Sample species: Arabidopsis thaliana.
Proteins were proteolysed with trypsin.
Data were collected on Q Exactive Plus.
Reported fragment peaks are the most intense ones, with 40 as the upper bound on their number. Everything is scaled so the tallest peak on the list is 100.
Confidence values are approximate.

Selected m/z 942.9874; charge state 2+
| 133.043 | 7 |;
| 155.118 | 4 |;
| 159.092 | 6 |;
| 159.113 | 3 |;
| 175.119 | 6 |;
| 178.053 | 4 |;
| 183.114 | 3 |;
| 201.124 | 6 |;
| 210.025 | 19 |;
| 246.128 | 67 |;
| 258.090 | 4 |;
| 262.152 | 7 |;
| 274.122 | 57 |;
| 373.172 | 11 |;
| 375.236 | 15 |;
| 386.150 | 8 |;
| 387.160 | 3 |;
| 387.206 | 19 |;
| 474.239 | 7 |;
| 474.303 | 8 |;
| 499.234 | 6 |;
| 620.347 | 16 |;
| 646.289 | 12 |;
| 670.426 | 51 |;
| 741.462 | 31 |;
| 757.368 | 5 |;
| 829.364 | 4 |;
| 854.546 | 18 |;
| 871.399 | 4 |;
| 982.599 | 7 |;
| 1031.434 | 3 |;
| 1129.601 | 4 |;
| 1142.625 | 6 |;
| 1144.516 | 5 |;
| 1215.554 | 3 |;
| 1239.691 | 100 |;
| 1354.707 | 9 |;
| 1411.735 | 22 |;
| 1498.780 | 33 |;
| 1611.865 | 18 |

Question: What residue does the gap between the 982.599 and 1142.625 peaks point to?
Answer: Between the peaks lies a gap of 160.026, matching cysteine (C) with carbamidomethylation, for which the residue mass is 160.031.

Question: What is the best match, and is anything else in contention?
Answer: C[Carbamidomethyl]ILSGDPC[Carbamidomethyl]QLAPVVLSR [high]

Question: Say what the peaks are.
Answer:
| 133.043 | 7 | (a1);
| 155.118 | 4 | (unknown);
| 159.092 | 6 | (unknown);
| 159.113 | 3 | (unknown);
| 175.119 | 6 | (y1);
| 178.053 | 4 | (unknown);
| 183.114 | 3 | (internal LS-H2O);
| 201.124 | 6 | (internal LS);
| 210.025 | 19 | (unknown);
| 246.128 | 67 | (a2);
| 258.090 | 4 | (internal PC[Carbamidomethyl]);
| 262.152 | 7 | (y2);
| 274.122 | 57 | (b2);
| 373.172 | 11 | (internal LSGD);
| 375.236 | 15 | (y3);
| 386.150 | 8 | (internal PC[Carbamidomethyl]Q);
| 387.160 | 3 | (unknown);
| 387.206 | 19 | (b3);
| 474.239 | 7 | (b4);
| 474.303 | 8 | (y4);
| 499.234 | 6 | (internal PC[Carbamidomethyl]QL);
| 620.347 | 16 | (y11^2+);
| 646.289 | 12 | (b6);
| 670.426 | 51 | (y6);
| 741.462 | 31 | (y7);
| 757.368 | 5 | (unknown);
| 829.364 | 4 | (unknown);
| 854.546 | 18 | (y8);
| 871.399 | 4 | (unknown);
| 982.599 | 7 | (y9);
| 1031.434 | 3 | (b9);
| 1129.601 | 4 | (unknown);
| 1142.625 | 6 | (y10);
| 1144.516 | 5 | (b10);
| 1215.554 | 3 | (b11);
| 1239.691 | 100 | (y11);
| 1354.707 | 9 | (y12);
| 1411.735 | 22 | (y13);
| 1498.780 | 33 | (y14);
| 1611.865 | 18 | (y15)

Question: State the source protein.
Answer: Helicase ATP-binding domain-containing protein (AXX17_At5g33380, A0A178UJD5), residues 688 to 704 (other genes whose proteins hold it: 4).

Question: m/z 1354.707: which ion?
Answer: The identity of the m/z 1354.707 peak is y12: the last 12 residues (DPCQLAPVVLSR), charge 1+.

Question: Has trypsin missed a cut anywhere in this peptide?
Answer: None present.